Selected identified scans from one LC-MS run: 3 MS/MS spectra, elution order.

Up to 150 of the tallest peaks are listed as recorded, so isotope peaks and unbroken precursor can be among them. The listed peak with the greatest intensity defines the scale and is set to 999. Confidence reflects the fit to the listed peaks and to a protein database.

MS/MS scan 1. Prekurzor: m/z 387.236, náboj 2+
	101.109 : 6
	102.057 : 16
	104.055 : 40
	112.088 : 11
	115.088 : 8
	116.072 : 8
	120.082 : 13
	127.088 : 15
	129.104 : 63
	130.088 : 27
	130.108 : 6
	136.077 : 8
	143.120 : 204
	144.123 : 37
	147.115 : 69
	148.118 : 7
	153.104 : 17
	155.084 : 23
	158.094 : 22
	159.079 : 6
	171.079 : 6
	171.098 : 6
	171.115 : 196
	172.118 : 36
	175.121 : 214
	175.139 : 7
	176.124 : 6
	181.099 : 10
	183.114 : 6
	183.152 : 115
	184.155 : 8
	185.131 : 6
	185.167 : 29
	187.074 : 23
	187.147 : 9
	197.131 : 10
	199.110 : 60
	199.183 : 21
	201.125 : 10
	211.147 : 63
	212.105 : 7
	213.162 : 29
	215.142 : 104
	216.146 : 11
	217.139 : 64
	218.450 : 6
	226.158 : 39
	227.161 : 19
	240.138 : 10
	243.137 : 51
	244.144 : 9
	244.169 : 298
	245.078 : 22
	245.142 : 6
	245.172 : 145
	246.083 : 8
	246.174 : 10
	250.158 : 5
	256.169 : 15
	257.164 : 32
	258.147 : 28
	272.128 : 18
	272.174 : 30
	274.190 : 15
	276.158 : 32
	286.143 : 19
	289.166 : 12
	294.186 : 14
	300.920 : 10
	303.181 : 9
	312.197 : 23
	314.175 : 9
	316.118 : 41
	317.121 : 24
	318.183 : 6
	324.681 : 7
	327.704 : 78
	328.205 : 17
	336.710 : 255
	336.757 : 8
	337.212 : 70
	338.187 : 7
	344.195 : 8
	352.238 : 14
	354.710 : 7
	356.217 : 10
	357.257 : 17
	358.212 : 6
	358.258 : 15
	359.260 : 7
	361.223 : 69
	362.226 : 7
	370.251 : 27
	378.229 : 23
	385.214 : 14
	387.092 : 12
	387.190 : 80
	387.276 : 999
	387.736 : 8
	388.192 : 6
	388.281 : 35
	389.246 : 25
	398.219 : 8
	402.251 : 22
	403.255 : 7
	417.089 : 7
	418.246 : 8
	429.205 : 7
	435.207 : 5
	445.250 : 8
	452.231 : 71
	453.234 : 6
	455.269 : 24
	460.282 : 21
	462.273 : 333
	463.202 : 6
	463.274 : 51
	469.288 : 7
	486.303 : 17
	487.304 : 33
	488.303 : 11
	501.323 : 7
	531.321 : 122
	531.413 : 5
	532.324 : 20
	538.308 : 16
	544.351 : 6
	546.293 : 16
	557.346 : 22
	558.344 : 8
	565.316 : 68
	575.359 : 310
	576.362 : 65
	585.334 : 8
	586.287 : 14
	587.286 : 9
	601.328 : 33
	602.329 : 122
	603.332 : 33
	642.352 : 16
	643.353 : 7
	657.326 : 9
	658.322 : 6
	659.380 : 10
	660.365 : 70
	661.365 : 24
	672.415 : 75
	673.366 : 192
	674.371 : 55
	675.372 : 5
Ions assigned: [(175.121, "y1 +R"), (274.190, "y2 +V"), (361.223, "y3 +S"), (462.273, "y4 +T"), (575.359, "y5 +L"), (672.415, "y6 +P"), (336.710, "y6^2"), (199.110, "b2 +TP"), (312.197, "b3 +L"), (158.094, "y1-17"), (257.164, "y2-17"), (344.195, "y3-17"), (445.250, "y4-17"), (557.346, "y5-18"), (327.704, "y6-18^2"), (181.099, "b2-18"), (294.186, "b3-18"), (171.115, "a2"), (378.229, "parent-18^2"), (112.088, "R-17 immonium"), (172.118, "a2 13C"), (176.124, "y1 13C"), (328.205, "y6-18^2 13C"), (337.212, "y6^2 13C"), (362.226, "y3 13C"), (463.274, "y4 13C"), (576.362, "y5 13C")]
Call: TPLTSVR 99%
Intensity explained: 31%
Bond coverage: 6 of 6
Order not fixed by the main ion series: none
Probably co-isolated: RPGSMGAVINR [z=3] - y2 289.166, b4 398.219, y3 402.251, y4 501.323, b6 586.287, b7 657.326

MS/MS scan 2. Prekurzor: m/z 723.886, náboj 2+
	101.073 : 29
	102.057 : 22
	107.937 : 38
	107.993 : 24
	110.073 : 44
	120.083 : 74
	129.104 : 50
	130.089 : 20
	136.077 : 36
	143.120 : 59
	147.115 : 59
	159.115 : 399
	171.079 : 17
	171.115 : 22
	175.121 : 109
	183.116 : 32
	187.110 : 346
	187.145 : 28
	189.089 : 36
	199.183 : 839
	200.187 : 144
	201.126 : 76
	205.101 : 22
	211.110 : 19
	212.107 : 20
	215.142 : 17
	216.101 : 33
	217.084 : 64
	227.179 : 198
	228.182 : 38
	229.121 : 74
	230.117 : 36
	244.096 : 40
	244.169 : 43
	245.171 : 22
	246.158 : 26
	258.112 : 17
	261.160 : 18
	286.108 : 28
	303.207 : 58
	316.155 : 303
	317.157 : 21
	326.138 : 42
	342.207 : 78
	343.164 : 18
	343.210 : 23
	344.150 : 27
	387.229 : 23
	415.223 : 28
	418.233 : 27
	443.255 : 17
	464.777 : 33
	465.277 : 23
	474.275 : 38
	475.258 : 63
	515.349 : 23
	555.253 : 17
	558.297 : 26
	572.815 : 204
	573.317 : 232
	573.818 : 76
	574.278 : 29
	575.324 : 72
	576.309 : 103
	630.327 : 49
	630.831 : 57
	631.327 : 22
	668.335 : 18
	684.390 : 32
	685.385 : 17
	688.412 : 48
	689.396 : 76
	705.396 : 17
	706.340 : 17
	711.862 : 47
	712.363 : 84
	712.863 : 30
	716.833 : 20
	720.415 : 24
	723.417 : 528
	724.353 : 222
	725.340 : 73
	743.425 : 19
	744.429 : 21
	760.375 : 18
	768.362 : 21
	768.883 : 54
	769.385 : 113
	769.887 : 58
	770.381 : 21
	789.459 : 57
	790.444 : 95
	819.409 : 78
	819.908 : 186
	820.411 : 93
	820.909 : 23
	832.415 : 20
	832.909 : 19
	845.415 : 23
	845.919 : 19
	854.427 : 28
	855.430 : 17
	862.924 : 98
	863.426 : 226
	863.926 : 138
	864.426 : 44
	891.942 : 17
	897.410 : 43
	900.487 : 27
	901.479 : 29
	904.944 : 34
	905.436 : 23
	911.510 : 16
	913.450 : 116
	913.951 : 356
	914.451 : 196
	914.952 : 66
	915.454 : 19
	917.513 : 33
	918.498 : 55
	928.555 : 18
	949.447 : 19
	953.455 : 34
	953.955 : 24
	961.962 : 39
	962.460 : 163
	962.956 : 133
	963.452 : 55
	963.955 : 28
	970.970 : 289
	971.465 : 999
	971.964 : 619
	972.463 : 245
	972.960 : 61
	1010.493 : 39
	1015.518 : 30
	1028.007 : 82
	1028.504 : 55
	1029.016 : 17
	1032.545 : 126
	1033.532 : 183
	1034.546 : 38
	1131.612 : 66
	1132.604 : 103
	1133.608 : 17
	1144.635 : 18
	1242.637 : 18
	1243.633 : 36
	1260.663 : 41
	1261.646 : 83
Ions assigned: [(147.115, "y1 +K"), (303.207, "y3 +GV"), (474.275, "y5 +GN"), (575.324, "y6 +T"), (688.412, "y7 +L"), (789.459, "y8 +T"), (917.513, "y9 +Q"), (1032.545, "y10 +D"), (1131.612, "y11 +V"), (1260.663, "y12 +E"), (630.831, "y12^2"), (187.110, "b2 +SV"), (316.155, "b3 +E"), (415.223, "b4 +V"), (129.104, "y1-18"), (130.089, "y1-17"), (558.297, "y6-17"), (900.487, "y9-17"), (1015.518, "y10-17"), (1242.637, "y12-18"), (1243.633, "y12-17"), (854.427, "b8-18"), (159.115, "a2"), (387.229, "a4"), (326.138, "internal EVD-18"), (343.164, "internal VDQ"), (344.150, "internal EVD"), (101.073, "Q immonium"), (102.057, "E immonium"), (317.157, "b3 13C"), (631.327, "y12^2 13C"), (855.430, "b8-18 13C")]
Call: SVEVDQTLTGNGVK 99%
Intensity explained: 18%
Bond coverage: 10 of 13
Order not fixed by the main ion series: S1-V2, G10-N11, G12-V13

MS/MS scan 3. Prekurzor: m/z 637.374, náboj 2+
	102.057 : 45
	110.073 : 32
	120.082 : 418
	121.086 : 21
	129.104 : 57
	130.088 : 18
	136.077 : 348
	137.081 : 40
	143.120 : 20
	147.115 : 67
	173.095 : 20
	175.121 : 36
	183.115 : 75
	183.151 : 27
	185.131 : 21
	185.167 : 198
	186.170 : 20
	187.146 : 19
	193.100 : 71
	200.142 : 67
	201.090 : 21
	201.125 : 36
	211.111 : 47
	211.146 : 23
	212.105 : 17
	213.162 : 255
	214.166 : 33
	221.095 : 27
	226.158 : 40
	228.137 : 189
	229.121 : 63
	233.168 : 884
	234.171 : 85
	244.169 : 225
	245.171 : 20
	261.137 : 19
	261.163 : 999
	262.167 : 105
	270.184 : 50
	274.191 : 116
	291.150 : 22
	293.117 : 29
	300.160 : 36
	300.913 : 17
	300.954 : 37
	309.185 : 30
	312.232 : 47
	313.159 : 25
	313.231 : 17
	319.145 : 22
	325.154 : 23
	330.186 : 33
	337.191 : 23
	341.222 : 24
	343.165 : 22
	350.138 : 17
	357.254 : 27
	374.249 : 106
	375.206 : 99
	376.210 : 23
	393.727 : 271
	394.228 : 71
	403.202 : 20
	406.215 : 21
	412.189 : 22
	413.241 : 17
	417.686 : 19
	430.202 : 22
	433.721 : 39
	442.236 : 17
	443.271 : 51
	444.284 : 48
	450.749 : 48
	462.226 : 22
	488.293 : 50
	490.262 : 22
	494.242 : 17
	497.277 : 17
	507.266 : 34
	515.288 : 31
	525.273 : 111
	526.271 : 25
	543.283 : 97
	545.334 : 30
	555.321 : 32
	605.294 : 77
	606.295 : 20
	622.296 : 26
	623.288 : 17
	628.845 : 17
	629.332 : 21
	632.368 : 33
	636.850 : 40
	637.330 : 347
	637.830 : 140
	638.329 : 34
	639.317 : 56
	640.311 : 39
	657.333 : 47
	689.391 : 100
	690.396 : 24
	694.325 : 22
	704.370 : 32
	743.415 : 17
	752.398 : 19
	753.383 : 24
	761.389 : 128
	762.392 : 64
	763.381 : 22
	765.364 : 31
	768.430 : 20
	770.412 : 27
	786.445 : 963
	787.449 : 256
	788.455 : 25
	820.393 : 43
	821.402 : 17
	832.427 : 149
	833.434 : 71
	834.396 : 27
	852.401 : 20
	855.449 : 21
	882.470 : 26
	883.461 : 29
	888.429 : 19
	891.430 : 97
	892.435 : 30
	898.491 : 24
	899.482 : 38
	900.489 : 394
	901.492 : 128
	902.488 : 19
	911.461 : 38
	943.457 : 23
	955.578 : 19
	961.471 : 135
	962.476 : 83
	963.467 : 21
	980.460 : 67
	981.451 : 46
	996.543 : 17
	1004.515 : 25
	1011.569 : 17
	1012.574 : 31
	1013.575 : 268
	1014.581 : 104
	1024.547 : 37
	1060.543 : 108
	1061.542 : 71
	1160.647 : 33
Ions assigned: [(147.115, "y1 +K"), (244.169, "y2 +P"), (357.254, "y3 +L"), (444.284, "y4 +S"), (545.334, "y5 +T"), (632.368, "y6 +S"), (689.391, "y7 +G"), (786.445, "y8 +P"), (393.727, "y8^2"), (900.489, "y9 +N"), (450.749, "y9^2"), (1013.575, "y10 +I"), (1160.647, "y11 +F"), (261.163, "b2 +LF"), (374.249, "b3 +I"), (488.293, "b4 +N"), (129.104, "y1-18"), (130.088, "y1-17"), (226.158, "y2-18"), (768.430, "y8-18"), (883.461, "y9-17"), (442.236, "y9-17^2"), (996.543, "y10-17"), (233.168, "a2"), (183.115, "internal SL-18"), (183.151, "internal LP-28"), (200.142, "internal IN-28"), (201.125, "internal SL"), (211.146, "internal LP"), (212.105, "internal NP"), (228.137, "internal IN"), (343.165, "internal PGST"), (375.206, "internal FIN"), (543.283, "internal PGSTSL"), (120.082, "F immonium"), (121.086, "F immonium 13C"), (234.171, "a2 13C"), (245.171, "y2 13C"), (262.167, "b2 13C"), (376.210, "internal FIN 13C"), (394.228, "y8^2 13C"), (690.396, "y7 13C"), (787.449, "y8 13C"), (788.455, "y8 13C2"), (901.492, "y9 13C"), (902.488, "y9 13C2"), (1014.581, "y10 13C")]
Call: LFINPGSTSLPK 90%
Intensity explained: 57%
Bond coverage: 11 of 11
Order not fixed by the main ion series: none
Probably co-isolated: VLVEAGVSEDVR [z=2] - y1 175.121, b2 213.162, y2 274.191, b3 312.232, y5 605.294, y6 704.370, y7 761.389, y8 832.427, y9 961.471, y10 1060.543

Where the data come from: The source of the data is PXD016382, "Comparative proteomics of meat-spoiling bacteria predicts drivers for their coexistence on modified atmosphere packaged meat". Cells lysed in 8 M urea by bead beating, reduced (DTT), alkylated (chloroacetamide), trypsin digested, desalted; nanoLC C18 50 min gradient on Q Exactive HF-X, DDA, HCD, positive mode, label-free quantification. Recorded for this sample: material: bacterial cells; medium: meat simulation medium; time: exponential growth phase. The protein sample was treated with trypsin for digestion. Measured on Q Exactive HF-X (HCD).